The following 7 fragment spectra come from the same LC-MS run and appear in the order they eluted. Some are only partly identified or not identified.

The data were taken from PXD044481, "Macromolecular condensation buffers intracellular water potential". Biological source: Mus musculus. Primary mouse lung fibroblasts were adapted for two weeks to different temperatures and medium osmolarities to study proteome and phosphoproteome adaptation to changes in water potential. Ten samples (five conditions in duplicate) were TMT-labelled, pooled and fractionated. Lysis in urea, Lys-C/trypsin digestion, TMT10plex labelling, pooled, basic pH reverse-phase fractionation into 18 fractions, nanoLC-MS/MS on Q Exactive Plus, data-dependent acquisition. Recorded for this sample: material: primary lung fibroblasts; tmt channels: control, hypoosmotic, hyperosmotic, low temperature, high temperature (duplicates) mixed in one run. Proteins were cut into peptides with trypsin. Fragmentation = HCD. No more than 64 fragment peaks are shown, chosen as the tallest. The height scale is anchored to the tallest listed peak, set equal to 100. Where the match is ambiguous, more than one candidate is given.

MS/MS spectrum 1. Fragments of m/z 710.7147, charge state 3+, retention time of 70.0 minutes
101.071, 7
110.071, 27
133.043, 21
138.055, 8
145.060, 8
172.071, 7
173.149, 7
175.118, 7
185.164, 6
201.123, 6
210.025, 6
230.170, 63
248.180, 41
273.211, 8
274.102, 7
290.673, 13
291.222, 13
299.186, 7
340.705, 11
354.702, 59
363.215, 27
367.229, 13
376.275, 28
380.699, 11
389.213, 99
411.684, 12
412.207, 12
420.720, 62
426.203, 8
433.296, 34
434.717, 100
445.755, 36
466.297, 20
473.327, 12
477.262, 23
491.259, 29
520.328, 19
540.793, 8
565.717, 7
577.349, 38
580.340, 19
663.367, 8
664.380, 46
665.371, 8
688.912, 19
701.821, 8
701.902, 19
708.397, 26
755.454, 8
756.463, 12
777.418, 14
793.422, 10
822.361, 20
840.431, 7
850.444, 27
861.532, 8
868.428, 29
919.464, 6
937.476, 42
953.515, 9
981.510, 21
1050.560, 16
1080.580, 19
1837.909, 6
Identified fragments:
101.071: imm Q
110.071: imm H
133.043: imm C(cam)
145.060: int SG
201.123: int IS
230.170: intact tag
274.102: int SGE
290.673: b3++
354.702: b4++
367.229: b1+
376.275: y1+
426.203: b5-NH3++
433.296: y2+
434.717: b5++
466.297: b2+
491.259: b6++
520.328: y3+
540.793: b7++
577.349: y4+
580.340: b3+
664.380: y5+
708.397: b4+
793.422: y6+
840.431: a5+
850.444: y7+
868.428: b5+
919.464: y8-H2O+
937.476: y8+
953.515: a6+
981.510: b6+
1050.560: y9+
1080.580: b7+
ID: [TMT6plex]-HVNQC[Carbamidomethyl]IVISGESGSGK[TMT6plex] (confidence 0.99)
Calculated mass: 2129.1305 Da
Precursor mass error: -3.9 ppm
Share of listed intensity explained: 59%
Bond coverage: 15 of 15
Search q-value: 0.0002

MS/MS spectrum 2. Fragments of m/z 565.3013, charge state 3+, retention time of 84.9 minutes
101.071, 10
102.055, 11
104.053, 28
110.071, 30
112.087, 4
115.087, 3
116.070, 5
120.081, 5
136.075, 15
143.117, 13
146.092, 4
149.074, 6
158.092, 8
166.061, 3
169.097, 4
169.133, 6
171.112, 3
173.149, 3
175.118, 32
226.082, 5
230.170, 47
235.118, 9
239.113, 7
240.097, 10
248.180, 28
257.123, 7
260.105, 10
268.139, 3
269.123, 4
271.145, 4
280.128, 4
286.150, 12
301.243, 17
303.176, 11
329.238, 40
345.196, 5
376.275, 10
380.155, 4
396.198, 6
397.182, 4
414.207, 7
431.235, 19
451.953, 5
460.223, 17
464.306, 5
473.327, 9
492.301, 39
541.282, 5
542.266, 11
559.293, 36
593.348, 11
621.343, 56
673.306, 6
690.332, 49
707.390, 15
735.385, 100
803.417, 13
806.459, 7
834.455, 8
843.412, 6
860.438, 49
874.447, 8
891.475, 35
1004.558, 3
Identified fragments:
101.071: imm Q
102.055: imm E
104.053: imm M
112.087: imm R-NH3
136.075: imm Y
143.117: int GL-CO
158.092: y1-NH3+
171.112: int GL
175.118: y1+
230.170: intact tag
257.123: int QQ
260.105: int MQ
286.150: y2-NH3+
301.243: a1+
303.176: y2+
329.238: b1+
414.207: y3-NH3+
431.235: y3+
464.306: a2+
492.301: b2+
541.282: y4-H2O+
542.266: y4-NH3+
559.293: y4+
593.348: a3+
621.343: b3+
673.306: y5-NH3+
690.332: y5+
707.390: a4+
735.385: b4+
803.417: y6+
806.459: a5+
834.455: b5+
843.412: y7-NH3+
860.438: y7+
874.447: b6-NH3+
891.475: b6+
1004.558: b7+
ID: [TMT6plex]-VYENVGLMQQQR (confidence 0.99)
Calculated mass: 1692.8820 Da
Precursor mass error: +0.0 ppm
Share of listed intensity explained: 79%
Bond coverage: 11 of 11
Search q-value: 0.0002

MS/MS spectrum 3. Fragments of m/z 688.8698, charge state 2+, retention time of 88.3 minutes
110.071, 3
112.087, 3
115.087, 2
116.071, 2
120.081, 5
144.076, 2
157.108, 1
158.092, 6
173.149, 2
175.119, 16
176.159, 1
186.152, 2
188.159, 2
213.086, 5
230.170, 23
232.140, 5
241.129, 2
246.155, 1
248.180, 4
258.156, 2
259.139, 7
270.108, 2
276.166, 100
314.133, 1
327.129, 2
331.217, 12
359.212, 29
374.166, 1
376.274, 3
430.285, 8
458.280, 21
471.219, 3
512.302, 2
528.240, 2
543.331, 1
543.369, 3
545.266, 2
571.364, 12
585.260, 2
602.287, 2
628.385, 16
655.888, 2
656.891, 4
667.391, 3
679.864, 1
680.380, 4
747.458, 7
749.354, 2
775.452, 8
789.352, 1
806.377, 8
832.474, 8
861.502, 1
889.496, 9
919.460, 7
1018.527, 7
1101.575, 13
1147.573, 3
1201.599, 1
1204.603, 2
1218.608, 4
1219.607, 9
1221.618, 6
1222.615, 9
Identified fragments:
112.087: imm R-NH3
120.081: imm F
157.108: y1-H2O+
158.092: y1-NH3+
175.119: y1+
213.086: int PD
230.170: intact tag
258.156: y2-H2O+
259.139: y2-NH3+
270.108: int GPD
276.166: y2+
314.133: int PDT
327.129: int GGPD
331.217: a1+
359.212: b1+
374.166: y3-NH3+
430.285: a2+
458.280: b2+
471.219: y4-NH3+
528.240: y5-NH3+
543.369: a3+
545.266: y5+
571.364: b3+
585.260: y6-NH3+
602.287: y6+
628.385: b4+
679.864: parent-H2O++
747.458: a5+
749.354: y7+
775.452: b5+
789.352: y8-NH3+
806.377: y8+
832.474: b6+
861.502: a7+
889.496: b7+
919.460: y9+
1018.527: y10+
1101.575: b9+
ID: [TMT6plex]-EVLGFGGPDTR (confidence 0.99)
Calculated mass: 1375.7299 Da
Precursor mass error: -3.5 ppm
Share of listed intensity explained: 81%
Bond coverage: 9 of 10
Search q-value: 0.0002

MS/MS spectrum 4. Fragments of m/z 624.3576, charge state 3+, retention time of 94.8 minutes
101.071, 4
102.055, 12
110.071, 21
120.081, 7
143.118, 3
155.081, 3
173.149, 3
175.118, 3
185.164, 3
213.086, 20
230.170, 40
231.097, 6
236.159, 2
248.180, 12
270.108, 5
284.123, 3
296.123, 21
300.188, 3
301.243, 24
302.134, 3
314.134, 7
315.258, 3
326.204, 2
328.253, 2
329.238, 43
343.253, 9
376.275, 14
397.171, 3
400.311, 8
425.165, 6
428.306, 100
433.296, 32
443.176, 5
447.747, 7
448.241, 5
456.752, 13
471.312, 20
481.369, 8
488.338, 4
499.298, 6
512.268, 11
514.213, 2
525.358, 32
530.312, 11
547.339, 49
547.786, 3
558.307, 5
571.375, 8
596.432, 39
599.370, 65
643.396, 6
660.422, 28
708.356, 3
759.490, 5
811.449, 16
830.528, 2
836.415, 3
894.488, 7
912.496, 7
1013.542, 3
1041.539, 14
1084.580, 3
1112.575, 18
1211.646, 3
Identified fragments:
101.071: imm Q
102.055: imm E
230.170: intact tag
284.123: int TEA-H2O
296.123: int PDT-H2O
302.134: int TEA
314.134: int PDT
315.258: a1+
343.253: b1+
376.275: y1+
433.296: y2+
443.176: int PDTE
471.312: b2+
514.213: int PDTEA
530.312: y3-NH3+
547.339: y3+
571.375: a3+
599.370: b3+
643.396: y4-NH3+
660.422: y4+
759.490: y5+
811.449: b5+
830.528: y6+
894.488: b6-H2O+
912.496: b6+
1013.542: a7+
1041.539: b7+
1084.580: a8+
1112.575: b8+
1211.646: b9+
ID: [TMT6plex]-LQQPDTEAVLNGK[TMT6plex] (confidence 0.99)
Calculated mass: 1870.0566 Da
Precursor mass error: -3.0 ppm
Share of listed intensity explained: 50%
Bond coverage: 11 of 12
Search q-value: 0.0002

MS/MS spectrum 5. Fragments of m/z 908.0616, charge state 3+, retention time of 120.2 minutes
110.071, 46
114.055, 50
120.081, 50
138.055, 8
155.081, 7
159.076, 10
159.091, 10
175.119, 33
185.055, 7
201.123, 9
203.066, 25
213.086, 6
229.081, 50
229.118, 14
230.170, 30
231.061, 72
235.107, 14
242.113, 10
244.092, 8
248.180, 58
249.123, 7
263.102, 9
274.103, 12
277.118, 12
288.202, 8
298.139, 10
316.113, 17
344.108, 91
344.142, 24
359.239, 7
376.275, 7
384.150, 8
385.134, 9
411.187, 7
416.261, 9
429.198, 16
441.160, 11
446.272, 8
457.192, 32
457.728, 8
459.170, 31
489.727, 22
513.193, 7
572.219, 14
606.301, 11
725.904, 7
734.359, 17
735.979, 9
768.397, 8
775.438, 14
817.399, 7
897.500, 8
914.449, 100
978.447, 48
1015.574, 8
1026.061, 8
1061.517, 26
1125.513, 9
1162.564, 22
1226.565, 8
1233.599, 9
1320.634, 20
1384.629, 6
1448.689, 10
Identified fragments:
114.055: b1+
120.081: imm F
175.119: y1+
229.081: b2+
244.092: int GDA
274.103: int TGD
288.202: y2+
359.239: y3+
446.272: y4+
457.728: y8-CH4SO++
489.727: y8++
606.301: y5+
734.359: y6+
817.399: y7-CH4SO+
914.449: y8-CH4SO+
978.447: y8+
ID: [Acetyl]-ADEIDFTTGDAGASSTYPM[Oxidation]QC[Carbamidomethyl]SALR (confidence 0.85)
Calculated mass: 2721.1534 Da
Precursor mass error: +3.5 ppm
Share of listed intensity explained: 35%
Bond coverage: 9 of 24
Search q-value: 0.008

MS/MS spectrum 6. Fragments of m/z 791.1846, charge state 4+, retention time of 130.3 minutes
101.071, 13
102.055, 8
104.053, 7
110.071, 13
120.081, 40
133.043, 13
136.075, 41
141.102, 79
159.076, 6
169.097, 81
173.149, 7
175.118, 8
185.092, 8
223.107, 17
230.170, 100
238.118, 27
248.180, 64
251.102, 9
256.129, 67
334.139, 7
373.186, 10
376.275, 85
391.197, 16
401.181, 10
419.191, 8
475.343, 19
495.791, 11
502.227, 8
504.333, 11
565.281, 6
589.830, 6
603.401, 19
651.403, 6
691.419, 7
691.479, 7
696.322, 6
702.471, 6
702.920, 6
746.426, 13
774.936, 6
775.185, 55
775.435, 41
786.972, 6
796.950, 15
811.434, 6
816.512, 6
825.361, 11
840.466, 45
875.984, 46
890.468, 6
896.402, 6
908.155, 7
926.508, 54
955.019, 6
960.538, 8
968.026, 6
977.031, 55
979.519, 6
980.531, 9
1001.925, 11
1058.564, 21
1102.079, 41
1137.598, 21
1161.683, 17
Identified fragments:
102.055: imm E
104.053: imm M
120.081: imm F
133.043: imm C(cam)
230.170: intact tag
376.275: y1+
589.830: b8++
691.419: y4+
775.185: parent-CH4SO++++
775.435: parent-CH4SO++++ isotope
1161.683: y8+
ID: [TMT6plex]-SVISFVC[Carbamidomethyl]RPEAGPTNRPM[Oxidation]LISLDK[TMT6plex] (confidence 0.60)

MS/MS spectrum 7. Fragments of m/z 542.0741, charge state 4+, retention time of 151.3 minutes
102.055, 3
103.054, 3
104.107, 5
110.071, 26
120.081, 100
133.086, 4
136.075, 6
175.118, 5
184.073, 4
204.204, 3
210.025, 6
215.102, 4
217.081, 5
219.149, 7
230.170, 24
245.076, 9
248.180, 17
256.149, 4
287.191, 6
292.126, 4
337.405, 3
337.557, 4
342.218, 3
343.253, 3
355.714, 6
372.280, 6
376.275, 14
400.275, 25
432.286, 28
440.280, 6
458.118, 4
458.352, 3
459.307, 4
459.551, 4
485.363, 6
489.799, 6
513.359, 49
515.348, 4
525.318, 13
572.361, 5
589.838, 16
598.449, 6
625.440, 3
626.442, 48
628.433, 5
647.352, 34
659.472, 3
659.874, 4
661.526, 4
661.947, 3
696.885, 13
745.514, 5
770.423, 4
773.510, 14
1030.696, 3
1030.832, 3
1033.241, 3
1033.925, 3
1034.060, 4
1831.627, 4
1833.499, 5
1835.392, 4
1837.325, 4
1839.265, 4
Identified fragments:
102.055: imm E
120.081: imm F
215.102: int VD
217.081: int DE-CO
230.170: intact tag
245.076: int DE
287.191: b1+
372.280: a2+
376.275: y1+
400.275: b2+
432.286: y5++
485.363: a3+
489.799: y6++
513.359: b3+
515.348: y2-NH3+
525.318: y7++
589.838: y8++
598.449: a4+
626.442: b4+
628.433: y3-NH3+
647.352: y9++
696.885: y10++
745.514: a5+
770.423: y11++
773.510: b5+
ID: [TMT6plex]-GLLLFVDEADAFLRK[TMT6plex] (confidence 0.99)
Calculated mass: 2164.2662 Da
Precursor mass error: +0.5 ppm
Share of listed intensity explained: 70%
Bond coverage: 11 of 14
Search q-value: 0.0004